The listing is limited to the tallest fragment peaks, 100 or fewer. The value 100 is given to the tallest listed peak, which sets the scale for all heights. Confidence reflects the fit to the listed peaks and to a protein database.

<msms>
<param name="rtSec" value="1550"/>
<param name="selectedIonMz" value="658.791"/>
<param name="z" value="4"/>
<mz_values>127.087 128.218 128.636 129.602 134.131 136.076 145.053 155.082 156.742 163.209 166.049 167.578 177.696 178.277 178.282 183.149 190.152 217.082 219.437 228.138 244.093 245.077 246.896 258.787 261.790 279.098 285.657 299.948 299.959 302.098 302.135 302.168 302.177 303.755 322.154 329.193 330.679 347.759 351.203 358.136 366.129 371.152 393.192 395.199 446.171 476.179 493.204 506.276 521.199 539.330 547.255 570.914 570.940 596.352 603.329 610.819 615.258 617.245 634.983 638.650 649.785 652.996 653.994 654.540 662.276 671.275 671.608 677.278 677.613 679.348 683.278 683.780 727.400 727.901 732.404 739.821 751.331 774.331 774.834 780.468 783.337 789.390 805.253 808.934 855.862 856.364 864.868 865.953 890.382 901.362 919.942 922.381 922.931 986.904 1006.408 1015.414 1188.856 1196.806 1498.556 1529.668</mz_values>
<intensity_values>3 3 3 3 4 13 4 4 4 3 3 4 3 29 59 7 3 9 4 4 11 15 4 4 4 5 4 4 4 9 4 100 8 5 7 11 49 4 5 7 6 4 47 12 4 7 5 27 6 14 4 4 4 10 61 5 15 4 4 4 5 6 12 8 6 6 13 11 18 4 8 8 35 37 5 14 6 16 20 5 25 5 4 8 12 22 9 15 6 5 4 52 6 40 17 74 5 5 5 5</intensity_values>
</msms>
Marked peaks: 322.154 -> y_2 +M[Oxidation]R, 393.192 -> y_3 +A, 506.276 -> y_4 +I, 603.329 -> y_5 +P, 302.168 -> y_5^2+, 330.679 -> y_6^2+ +G, 789.390 -> y_7 +E, 395.199 -> y_7^2+, 245.077 -> b_2 +DE, 683.278 -> b_12^2+, 739.821 -> b_13^2+ +L, 783.337 -> b_14^2+ +S, 864.868 -> b_15^2+ +Y, 922.381 -> b_16^2+ +D, 615.258 -> b_16^3+, 986.904 -> b_17^2+ +E, 1015.414 -> b_18^2+ +G, 677.278 -> b_18^3+, 329.193 -> y_3-64, 539.330 -> y_5-64, 596.352 -> y_6-64, 774.331 -> b_14-18^2+, 855.862 -> b_15-18^2+, 1006.408 -> b_18-18^2+, 217.082 -> a_2, 654.540 -> prec-17^4+, 127.087 -> internal GP-28, 155.082 -> internal GP, 244.093 -> internal EN, 279.098 -> internal YD, 302.098 -> internal DEG, 366.129 -> internal SYD, 136.076 -> Y immonium, 677.613 -> b_18^3+ 13C, 683.780 -> b_12^2+ 13C, 774.834 -> b_14-18^2+ 13C, 856.364 -> b_15-18^2+ 13C
Rank 1: DENEGQHM[Oxidation]VHTALSYDEGPIAM[Oxidation]R (prob. 99%)
Elemental formula: C108H166N32O41S2 | Calculated mass: 2631.1330 Da | Bond coverage: 11 of 22 | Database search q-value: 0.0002 | Protein: 1-deoxy-D-xylulose-5-phosphate synthase (dxs, P54523) | Position in protein: 450-472 | Measured neutral mass: 2631.135 Da

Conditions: The sample was prepared from Bacillus subtilis subsp. subtilis str. 168. The sample: strain: 168; material: cells, soluble proteome; treatment: in-cell crosslinking with DSSO; extract: crosslinked peptides enriched by cation exchange and size exclusion chromatography. Digested with trypsin. Acquisition instrument: Orbitrap Fusion Lumos.